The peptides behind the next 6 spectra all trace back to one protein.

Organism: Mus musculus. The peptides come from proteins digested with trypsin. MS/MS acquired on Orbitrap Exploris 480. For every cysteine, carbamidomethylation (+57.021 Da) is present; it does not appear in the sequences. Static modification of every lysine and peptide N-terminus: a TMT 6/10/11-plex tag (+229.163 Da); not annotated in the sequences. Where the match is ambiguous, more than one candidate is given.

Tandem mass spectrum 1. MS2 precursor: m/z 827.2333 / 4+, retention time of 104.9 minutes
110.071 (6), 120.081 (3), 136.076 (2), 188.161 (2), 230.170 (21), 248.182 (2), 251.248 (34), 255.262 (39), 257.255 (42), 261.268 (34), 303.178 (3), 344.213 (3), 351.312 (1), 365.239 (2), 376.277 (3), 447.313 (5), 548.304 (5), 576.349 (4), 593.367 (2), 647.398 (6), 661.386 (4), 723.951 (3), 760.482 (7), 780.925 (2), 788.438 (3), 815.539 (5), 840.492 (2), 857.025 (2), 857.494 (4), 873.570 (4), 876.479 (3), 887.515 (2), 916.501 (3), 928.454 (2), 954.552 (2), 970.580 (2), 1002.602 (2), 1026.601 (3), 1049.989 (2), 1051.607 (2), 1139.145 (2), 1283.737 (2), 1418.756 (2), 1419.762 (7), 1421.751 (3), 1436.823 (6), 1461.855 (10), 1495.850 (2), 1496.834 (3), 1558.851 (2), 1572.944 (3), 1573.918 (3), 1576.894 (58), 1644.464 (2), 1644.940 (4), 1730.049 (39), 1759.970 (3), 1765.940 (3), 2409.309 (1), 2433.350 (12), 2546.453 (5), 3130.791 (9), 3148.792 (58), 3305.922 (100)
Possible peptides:
* NGFIQSLKDDPSVSKEILAEAK (confidence 0.99)
Fragment annotation: 376.277 is y1 +K, 447.313 is y2 +A, 576.349 is y3 +E, 647.398 is y4 +A, 760.482 is y5 +L, 873.570 is y6 +I, 1002.602 is y7 +E, 723.951 is y9(2+) +SK, 1730.049 is y12 +PSV, 344.213 is b1 +N, 548.304 is b3 +GF, 661.386 is b4 +I, 876.479 is b6 +QS, 1461.855 is b9 +LKD, 1576.894 is b10 +D, 2433.350 is b16, 2546.453 is b17 +I, 857.025 is y12-17(2+), 1558.851 is b10-18, 3305.922 is prec, 857.494 is internal-PSVSKE, 120.081 is Imm-F, 230.170 is intact tag

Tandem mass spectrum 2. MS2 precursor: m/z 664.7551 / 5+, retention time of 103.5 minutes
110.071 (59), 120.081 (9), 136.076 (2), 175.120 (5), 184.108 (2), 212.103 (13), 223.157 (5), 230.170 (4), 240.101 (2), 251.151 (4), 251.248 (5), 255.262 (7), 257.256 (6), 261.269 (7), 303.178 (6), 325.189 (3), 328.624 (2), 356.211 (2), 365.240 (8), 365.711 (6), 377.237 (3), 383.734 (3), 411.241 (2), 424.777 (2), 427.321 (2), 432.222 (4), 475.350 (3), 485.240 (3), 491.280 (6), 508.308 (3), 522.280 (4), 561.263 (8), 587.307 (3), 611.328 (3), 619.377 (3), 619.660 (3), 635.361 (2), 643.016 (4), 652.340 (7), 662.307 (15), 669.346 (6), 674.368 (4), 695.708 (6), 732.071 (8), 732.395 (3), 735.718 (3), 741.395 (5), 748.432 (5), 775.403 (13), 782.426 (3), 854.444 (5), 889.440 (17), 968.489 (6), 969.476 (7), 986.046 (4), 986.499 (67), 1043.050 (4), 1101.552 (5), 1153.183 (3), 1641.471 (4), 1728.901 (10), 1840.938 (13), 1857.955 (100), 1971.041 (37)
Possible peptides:
* FNKEQQNAFYEILHLPNLTEEQR (confidence 0.99)
Fragment annotation: 175.120 is y1 +R, 303.178 is y2 +Q, 432.222 is y3 +E, 561.263 is y4 +E, 662.307 is y5 +T, 775.403 is y6 +L, 889.440 is y7 +N, 986.499 is y8 +P, 377.237 is b1 +F, 491.280 is b2 +N, 424.777 is b3(2+) +K, 674.368 is b7(2+), 1728.901 is b10 +AFY, 1857.955 is b11 +E, 1971.041 is b12 +I, 968.489 is y8-18, 969.476 is y8-17, 485.240 is y8-17(2+), 1840.938 is b11-17, 184.108 is internal-PN-28, 212.103 is internal-PN, 223.157 is internal-LH-28, 251.151 is internal-LH, 325.189 is internal-LPN, 110.071 is Imm-H, 120.081 is Imm-F, 136.076 is Imm-Y, 230.170 is intact tag

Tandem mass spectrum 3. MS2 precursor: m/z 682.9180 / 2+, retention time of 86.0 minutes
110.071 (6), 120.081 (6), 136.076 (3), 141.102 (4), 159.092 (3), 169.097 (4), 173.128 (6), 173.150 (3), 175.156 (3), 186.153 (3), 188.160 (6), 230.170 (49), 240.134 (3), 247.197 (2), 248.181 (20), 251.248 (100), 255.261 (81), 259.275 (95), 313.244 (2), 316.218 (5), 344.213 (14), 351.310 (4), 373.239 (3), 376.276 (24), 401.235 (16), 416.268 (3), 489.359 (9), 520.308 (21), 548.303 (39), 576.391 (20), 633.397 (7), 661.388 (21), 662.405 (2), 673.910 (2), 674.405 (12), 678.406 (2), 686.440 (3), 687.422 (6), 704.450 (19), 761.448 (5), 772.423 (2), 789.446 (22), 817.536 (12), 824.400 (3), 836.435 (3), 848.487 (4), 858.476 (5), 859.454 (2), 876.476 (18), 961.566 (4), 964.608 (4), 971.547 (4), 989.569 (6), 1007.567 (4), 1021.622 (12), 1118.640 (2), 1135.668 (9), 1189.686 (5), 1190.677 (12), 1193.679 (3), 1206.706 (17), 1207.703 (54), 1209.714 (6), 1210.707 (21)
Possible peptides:
* NGFIQSLK (confidence 0.99)
Fragment annotation: 376.276 is y1 +K, 489.359 is y2 +L, 576.391 is y3 +S, 704.450 is y4 +Q, 817.536 is y5 +I, 964.608 is y6 +F, 1021.622 is y7 +G, 344.213 is b1 +N, 401.235 is b2 +G, 548.303 is b3 +F, 661.388 is b4 +I, 789.446 is b5 +Q, 876.476 is b6 +S, 989.569 is b7 +L, 686.440 is y4-18, 687.422 is y4-17, 772.423 is b5-17, 859.454 is b6-17, 971.547 is b7-18, 316.218 is a1, 373.239 is a2, 520.308 is a3, 633.397 is a4, 761.448 is a5, 848.487 is a6, 961.566 is a7, 673.910 is prec-18(2+), 674.405 is prec-17(2+), 120.081 is Imm-F, 230.170 is intact tag

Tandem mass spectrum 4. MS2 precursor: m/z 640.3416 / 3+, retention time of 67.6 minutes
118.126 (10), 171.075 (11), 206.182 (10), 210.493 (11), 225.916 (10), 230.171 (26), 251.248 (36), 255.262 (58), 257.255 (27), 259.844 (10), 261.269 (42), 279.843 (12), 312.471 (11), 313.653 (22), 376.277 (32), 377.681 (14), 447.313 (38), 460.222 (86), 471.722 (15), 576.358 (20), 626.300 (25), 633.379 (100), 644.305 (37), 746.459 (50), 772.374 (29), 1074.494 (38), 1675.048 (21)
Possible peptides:
* DDPSQSTNVLGEAK (confidence 0.99)
Fragment annotation: 376.277 is y1 +K, 447.313 is y2 +A, 576.358 is y3 +E, 633.379 is y4 +G, 746.459 is y5 +L, 460.222 is b2 +DD, 644.305 is b4 +PS, 772.374 is b5 +Q, 1074.494 is b8 +STN, 626.300 is b4-18, 230.171 is intact tag

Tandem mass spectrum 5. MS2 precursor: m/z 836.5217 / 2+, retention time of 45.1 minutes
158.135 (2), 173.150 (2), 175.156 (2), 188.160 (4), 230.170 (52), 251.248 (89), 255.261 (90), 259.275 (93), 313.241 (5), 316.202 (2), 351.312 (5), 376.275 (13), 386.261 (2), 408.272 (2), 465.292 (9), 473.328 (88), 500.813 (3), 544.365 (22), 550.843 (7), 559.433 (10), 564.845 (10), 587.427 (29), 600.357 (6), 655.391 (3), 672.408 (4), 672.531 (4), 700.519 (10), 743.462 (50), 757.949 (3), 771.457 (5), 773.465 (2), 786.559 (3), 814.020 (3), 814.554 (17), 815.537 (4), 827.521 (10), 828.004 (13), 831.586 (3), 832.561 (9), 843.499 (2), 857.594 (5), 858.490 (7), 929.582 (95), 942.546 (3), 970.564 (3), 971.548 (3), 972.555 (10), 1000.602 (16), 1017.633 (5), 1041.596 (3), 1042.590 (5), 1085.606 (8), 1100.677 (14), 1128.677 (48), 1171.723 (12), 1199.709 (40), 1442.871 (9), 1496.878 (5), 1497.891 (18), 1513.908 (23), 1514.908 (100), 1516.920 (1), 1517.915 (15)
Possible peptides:
* KLNDAQAPK (confidence 0.99)
Fragment annotation: 376.275 is y1 +K, 473.328 is y2 +P, 544.365 is y3 +A, 743.462 is y5 +AQ, 858.490 is y6 +D, 1085.606 is y8 +LN, 587.427 is b1 +K, 700.519 is b2 +L, 814.554 is b3 +N, 929.582 is b4 +D, 465.292 is b4(2+), 1000.602 is b5 +A, 500.813 is b5(2+), 1128.677 is b6 +Q, 564.845 is b6(2+), 1199.709 is b7 +A, 600.357 is b7(2+), 655.391 is y4-17, 559.433 is a1, 786.559 is a3, 1100.677 is a6, 1171.723 is a7, 827.521 is prec-18(2+), 828.004 is prec-17(2+), 230.170 is intact tag

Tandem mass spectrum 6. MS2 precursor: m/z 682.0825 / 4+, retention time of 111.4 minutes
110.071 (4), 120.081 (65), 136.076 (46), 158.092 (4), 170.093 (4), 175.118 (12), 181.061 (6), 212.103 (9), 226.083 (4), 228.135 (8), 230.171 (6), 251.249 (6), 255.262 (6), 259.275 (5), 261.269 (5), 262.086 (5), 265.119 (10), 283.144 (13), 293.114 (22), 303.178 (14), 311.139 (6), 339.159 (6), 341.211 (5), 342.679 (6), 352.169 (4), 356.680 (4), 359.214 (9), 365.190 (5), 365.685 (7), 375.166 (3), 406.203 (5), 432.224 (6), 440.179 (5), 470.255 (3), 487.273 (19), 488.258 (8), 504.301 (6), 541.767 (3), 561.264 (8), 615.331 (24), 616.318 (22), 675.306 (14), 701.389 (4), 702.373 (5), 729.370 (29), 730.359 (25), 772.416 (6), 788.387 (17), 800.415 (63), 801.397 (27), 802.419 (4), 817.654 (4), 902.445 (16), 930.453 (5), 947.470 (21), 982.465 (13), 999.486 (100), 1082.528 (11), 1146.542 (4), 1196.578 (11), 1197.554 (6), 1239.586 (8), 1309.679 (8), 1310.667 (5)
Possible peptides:
* EQQNAFYEILNM[Oxidation]PNLNEEQR (confidence 0.99)
Fragment annotation: 175.118 is y1 +R, 303.178 is y2 +Q, 432.224 is y3 +E, 561.264 is y4 +E, 675.306 is y5 +N, 788.387 is y6 +L, 902.445 is y7 +N, 999.486 is y8 +P, 1146.542 is y9 +M[Oxidation], 359.214 is b1 +E, 487.273 is b2 +Q, 615.331 is b3 +Q, 729.370 is b4 +N, 800.415 is b5 +A, 947.470 is b6 +F, 1239.586 is b8 +YE, 158.092 is y1-17, 982.465 is y8-17, 1082.528 is y9-64, 930.453 is b6-17, 772.416 is a5, 212.103 is internal-PN, 228.135 is internal-LN, 262.086 is internal-NM[Oxidation], 265.119 is internal-YE-28, 283.144 is internal-FY-28, 293.114 is internal-YE, 311.139 is internal-FY, 488.258 is internal-ILNM[Oxidation], 120.081 is Imm-F, 136.076 is Imm-Y, 230.171 is intact tag

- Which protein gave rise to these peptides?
  Immunoglobulin G-binding protein A (spa, P38507, Staphylococcus aureus).

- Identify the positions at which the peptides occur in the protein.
  NGFIQSLK (62-69), DDPSQSTNVLGEAK (131-144), EQQNAFYEILNMPNLNEEQR (161-180), KLNDAQAPK (261-269), FNKEQQNAFYEILHLPNLTEEQR (274-296), NGFIQSLKDDPSVSKEILAEAK (297-318).

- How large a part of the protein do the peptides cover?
  Residue count: 96 covered of 508 total (19%).